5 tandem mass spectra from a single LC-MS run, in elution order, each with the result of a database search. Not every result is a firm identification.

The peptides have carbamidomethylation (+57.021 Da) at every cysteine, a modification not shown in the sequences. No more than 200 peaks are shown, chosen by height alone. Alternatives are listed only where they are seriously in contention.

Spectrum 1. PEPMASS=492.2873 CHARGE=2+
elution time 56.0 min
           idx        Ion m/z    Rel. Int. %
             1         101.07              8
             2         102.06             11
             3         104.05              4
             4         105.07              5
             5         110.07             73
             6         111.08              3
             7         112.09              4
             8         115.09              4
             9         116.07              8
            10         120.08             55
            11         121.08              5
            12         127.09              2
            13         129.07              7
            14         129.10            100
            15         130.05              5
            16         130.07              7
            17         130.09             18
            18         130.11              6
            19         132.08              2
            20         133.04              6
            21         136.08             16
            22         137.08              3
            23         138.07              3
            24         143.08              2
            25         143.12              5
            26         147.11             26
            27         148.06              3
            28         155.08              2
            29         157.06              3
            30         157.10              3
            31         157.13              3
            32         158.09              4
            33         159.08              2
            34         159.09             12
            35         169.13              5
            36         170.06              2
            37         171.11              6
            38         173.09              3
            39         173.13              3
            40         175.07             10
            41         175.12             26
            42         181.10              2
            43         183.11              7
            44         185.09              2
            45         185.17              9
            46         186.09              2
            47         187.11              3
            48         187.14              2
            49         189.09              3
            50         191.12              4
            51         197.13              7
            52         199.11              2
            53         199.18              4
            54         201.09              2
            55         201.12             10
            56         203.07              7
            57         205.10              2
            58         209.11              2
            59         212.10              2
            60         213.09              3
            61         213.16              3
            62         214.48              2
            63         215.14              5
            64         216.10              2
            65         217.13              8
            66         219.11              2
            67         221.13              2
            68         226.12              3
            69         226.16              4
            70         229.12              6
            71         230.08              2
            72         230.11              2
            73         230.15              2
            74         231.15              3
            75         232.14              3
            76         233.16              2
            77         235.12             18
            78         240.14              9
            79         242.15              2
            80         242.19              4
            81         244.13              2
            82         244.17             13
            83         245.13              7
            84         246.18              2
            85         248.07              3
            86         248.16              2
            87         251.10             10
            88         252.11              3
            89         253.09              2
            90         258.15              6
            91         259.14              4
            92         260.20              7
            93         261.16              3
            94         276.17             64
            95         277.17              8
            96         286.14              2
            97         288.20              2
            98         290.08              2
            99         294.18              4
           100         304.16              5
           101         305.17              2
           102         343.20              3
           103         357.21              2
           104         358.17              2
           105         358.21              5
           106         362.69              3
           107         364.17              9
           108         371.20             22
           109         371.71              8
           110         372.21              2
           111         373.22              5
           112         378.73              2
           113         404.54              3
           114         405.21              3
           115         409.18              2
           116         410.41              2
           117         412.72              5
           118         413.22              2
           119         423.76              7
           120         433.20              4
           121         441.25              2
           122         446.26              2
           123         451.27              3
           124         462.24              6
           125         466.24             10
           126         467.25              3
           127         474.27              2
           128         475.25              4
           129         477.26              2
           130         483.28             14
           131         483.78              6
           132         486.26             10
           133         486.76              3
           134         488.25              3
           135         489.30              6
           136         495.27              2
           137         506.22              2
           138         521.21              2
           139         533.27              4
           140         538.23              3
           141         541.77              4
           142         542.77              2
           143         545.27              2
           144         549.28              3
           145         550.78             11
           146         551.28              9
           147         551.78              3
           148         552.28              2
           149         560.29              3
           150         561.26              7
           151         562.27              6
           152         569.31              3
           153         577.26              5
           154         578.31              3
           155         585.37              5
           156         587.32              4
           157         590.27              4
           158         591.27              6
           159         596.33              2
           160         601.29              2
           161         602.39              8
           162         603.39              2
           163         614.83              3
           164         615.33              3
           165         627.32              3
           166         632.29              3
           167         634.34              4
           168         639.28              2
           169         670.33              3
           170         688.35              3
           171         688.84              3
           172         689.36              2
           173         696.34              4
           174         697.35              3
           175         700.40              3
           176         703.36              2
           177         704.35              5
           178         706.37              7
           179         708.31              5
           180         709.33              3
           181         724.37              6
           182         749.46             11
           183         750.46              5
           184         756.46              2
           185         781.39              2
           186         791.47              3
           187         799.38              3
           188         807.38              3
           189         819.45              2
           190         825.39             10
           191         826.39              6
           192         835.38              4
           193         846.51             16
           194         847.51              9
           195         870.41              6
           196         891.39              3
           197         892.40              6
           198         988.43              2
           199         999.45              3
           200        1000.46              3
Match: HPFLTQLK
Match probability: 90%
Error: +0.0 ppm
Annotated peaks:
m/z 101.07: Q immonium
m/z 110.07: H immonium
m/z 111.08: H immonium isotope
m/z 120.08: F immonium
m/z 121.08: F immonium isotope
m/z 129.10: y1-H2O
m/z 130.09: y1-NH3
m/z 147.11: y1
m/z 235.12: b2
m/z 242.19: y2-H2O
m/z 260.20: y2
m/z 343.20: internal-LTQ
m/z 358.21: internal-PFL
m/z 362.69: b6(2+)
m/z 364.17: b3-H2O
m/z 423.76: y7(2+)
m/z 477.26: b4-H2O
m/z 483.28: precursor-H2O(2+)
m/z 483.78: precursor-H2O(2+) isotope
m/z 489.30: y4
m/z 495.27: b4
m/z 578.31: b5-H2O
m/z 585.37: y5-NH3
m/z 587.32: internal-PFLTQ
m/z 602.39: y5
m/z 706.37: b6-H2O
m/z 724.37: b6
m/z 749.46: y6
m/z 750.46: y6 isotope
m/z 819.45: b7-H2O
m/z 846.51: y7
m/z 847.51: y7 isotope

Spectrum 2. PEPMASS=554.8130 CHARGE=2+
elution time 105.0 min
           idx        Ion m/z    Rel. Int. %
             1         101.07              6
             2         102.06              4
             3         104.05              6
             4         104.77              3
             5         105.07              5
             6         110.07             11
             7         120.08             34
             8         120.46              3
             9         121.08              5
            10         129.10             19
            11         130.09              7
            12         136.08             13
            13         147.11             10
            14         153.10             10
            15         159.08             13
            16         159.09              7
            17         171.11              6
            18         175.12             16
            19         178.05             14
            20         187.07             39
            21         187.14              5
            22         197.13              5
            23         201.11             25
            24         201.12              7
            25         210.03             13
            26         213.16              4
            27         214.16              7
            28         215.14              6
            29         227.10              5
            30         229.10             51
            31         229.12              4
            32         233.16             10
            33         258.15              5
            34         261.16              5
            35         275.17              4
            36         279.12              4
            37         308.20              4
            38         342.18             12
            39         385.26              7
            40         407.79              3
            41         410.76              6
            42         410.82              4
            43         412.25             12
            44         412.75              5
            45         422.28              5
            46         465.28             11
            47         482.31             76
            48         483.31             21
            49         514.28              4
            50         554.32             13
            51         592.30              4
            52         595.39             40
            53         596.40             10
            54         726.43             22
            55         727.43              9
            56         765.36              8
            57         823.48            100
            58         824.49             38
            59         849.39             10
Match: DAVPMLPPIR
Match probability: 99%
Error: +0.4 ppm
Annotated peaks:
m/z 104.05: M immonium
m/z 159.08: a2
m/z 171.11: internal-AV
m/z 175.12: y1
m/z 187.07: b2
m/z 197.13: internal-VP
m/z 201.11: internal-PM-CO
m/z 229.10: internal-PM
m/z 258.15: a3
m/z 308.20: internal-LPP
m/z 342.18: internal-PML
m/z 385.26: y3
m/z 412.25: y7(2+)
m/z 412.75: y7(2+) isotope
m/z 465.28: y4-NH3
m/z 482.31: y4
m/z 483.31: y4 isotope
m/z 595.39: y5
m/z 596.40: y5 isotope
m/z 726.43: y6
m/z 727.43: y6 isotope
m/z 823.48: y7
m/z 824.49: y7 isotope

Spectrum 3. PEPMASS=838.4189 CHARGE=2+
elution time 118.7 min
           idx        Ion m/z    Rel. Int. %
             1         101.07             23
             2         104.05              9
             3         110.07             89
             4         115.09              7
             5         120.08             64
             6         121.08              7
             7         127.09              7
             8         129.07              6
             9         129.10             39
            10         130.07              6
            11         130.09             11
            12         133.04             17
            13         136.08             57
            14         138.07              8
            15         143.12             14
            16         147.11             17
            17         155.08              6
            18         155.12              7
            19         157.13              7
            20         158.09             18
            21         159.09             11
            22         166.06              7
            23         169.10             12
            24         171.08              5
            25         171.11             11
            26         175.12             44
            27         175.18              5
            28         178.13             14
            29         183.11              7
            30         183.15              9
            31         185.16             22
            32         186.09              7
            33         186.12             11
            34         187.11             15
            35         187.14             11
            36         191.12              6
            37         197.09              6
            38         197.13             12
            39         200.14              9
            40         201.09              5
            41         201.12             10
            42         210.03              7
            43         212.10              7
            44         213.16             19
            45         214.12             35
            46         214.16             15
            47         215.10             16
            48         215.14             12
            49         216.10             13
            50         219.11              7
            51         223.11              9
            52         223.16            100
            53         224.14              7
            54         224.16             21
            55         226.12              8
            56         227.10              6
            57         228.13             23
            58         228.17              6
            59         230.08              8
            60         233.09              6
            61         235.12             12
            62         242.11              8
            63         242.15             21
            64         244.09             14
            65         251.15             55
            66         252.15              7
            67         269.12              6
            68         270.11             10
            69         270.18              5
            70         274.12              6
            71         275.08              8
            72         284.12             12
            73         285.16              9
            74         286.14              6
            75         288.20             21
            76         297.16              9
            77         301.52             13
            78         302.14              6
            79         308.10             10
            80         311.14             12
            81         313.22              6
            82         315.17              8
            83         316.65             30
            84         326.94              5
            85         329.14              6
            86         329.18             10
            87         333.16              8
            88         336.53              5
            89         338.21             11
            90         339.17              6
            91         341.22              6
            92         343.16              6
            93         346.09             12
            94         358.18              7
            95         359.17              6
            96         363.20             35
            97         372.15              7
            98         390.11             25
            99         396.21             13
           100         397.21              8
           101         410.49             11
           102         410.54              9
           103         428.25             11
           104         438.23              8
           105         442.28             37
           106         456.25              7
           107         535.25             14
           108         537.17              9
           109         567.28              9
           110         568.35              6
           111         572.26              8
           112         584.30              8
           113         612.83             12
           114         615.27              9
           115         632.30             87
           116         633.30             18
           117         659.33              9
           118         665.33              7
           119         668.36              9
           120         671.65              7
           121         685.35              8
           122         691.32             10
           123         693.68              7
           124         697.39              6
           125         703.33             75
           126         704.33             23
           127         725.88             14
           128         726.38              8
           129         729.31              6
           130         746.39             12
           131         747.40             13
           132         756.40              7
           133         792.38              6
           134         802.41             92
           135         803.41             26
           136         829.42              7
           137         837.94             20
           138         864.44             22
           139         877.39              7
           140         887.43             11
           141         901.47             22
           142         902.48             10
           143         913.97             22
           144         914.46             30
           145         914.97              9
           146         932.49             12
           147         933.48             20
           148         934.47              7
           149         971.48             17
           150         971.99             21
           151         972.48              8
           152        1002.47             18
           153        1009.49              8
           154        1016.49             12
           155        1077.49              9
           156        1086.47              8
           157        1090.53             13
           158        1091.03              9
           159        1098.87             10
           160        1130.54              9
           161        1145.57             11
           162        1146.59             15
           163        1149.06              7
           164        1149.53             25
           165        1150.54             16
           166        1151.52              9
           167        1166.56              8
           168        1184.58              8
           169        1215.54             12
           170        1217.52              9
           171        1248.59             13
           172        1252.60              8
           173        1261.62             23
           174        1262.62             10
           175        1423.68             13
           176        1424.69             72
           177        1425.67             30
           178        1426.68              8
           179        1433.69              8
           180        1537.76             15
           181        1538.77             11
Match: not identified
Seems to contain ions of: VIAGDQLGCYFCNDVVAPGDSTR, 3+, precursor 838.71. Ions: y1 175.12, b2 213.16, b4 341.22, y3 363.20, b5 456.25, y5 535.25, b6 584.30, y6 632.30, b7 697.39, y7 703.33, y8 802.41, y9 901.47, y10 1016.49, y11 1130.54

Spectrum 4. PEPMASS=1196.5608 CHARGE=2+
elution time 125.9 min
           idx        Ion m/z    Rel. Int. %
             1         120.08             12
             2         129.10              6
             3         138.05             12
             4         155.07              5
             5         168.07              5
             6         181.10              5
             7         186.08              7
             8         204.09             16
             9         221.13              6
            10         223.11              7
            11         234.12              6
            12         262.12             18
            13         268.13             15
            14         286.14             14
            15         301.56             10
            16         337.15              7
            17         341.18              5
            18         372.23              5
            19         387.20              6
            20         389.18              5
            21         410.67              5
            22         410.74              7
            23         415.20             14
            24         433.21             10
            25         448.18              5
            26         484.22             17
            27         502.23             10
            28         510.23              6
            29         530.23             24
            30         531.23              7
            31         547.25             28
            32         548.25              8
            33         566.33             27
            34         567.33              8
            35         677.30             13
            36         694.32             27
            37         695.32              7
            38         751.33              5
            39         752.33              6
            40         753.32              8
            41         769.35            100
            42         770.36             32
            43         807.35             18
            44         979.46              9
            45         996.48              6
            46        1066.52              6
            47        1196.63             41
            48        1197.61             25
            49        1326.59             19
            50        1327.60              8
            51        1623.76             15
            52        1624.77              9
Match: none found

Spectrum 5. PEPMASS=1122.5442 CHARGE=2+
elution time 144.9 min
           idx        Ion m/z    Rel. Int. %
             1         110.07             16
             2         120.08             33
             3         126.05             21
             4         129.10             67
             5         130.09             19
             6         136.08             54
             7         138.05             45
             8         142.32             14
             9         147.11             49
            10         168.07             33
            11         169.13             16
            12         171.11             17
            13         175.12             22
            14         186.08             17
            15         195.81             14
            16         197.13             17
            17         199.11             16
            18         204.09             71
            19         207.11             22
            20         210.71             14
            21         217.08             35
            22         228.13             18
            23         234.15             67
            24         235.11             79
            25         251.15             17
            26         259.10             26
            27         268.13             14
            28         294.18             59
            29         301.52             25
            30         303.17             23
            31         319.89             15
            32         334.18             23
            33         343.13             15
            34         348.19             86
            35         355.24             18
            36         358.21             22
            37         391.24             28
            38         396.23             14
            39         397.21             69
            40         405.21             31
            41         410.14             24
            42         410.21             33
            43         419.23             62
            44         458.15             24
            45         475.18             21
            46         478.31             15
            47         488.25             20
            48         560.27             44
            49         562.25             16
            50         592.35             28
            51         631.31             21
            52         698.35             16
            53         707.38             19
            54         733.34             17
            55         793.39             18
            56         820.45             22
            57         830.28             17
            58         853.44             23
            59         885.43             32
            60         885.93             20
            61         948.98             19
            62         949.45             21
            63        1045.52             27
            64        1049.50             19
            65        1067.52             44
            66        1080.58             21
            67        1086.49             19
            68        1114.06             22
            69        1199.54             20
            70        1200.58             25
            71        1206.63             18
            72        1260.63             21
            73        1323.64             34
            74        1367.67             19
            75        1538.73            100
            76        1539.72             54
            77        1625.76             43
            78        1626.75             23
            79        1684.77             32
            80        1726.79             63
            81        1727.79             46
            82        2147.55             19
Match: unassigned

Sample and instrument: Sample species: Dreissena rostriformis bugensis. Recorded for this sample: material: digestive gland. Digestion enzyme: trypsin. MS/MS acquired on Q Exactive HF-X.